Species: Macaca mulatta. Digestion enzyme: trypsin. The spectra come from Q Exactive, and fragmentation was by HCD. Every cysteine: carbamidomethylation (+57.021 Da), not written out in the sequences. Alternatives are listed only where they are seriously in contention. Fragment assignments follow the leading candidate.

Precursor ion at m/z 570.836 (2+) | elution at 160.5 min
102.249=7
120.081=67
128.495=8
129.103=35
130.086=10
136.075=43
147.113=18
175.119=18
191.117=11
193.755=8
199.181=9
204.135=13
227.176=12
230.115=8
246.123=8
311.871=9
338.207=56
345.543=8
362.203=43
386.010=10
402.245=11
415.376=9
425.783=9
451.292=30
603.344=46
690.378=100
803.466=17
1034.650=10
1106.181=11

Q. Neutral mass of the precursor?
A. The value is 1139.657 Da, the product of (m/z − 1.00728) and 2.

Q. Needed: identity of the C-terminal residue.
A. It is lysine (K).

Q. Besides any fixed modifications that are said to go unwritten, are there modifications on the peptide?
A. Yes, list cyclisation to pyroglutamate on the N-terminus.

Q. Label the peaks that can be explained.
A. y1-H2O (129.103) | y1-NH3 (130.086) | y1 (147.113) | internal-LL-CO (199.181) | y2 (204.135) | internal-LL (227.176) | internal-SAA (230.115) | b3 (338.207) | y4 (362.203) | b4 (451.292) | y7 (603.344) | y8 (690.378) | y9 (803.466)

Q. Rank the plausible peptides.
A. [-17.0265]-QLLLSAAVSAGK 99%

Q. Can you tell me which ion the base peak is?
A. At m/z 690.378: y8, corresponding to the last 8 residues (SAAVSAGK), charge 1+.

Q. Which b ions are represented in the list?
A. b3 and b4.

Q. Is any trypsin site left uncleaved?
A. It has none.

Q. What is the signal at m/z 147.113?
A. The ion at m/z 147.113 is y1, corresponding to the last residue (K), charge 1+.